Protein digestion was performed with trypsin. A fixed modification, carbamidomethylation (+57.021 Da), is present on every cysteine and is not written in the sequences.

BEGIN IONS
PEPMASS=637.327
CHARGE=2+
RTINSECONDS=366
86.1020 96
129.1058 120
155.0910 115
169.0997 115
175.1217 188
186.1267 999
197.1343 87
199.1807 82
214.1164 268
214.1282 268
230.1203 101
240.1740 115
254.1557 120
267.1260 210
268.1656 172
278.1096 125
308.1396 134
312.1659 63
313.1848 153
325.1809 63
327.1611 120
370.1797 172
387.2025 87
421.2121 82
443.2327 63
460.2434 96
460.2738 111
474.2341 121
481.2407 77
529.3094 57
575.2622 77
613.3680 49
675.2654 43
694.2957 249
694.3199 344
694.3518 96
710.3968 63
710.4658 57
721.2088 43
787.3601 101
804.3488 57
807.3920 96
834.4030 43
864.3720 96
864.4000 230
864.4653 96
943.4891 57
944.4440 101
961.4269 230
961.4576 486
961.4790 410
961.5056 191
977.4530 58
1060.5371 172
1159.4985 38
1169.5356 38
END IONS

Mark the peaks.
y1 175.1217
y3 387.2025
y4 474.2341
y6 694.3199
y7 807.3920
y8 864.4000
y9 961.4790
y9++ 481.2407
y10 1060.5371
b2 214.1164
b3 313.1848
y3-NH3 370.1797
y9-H2O 943.4891
y9-NH3 944.4440
a2 186.1267
internal PGI 268.1656
internal IGYS 421.2121

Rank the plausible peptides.
1. NVVPGIGYSPDR: 0.99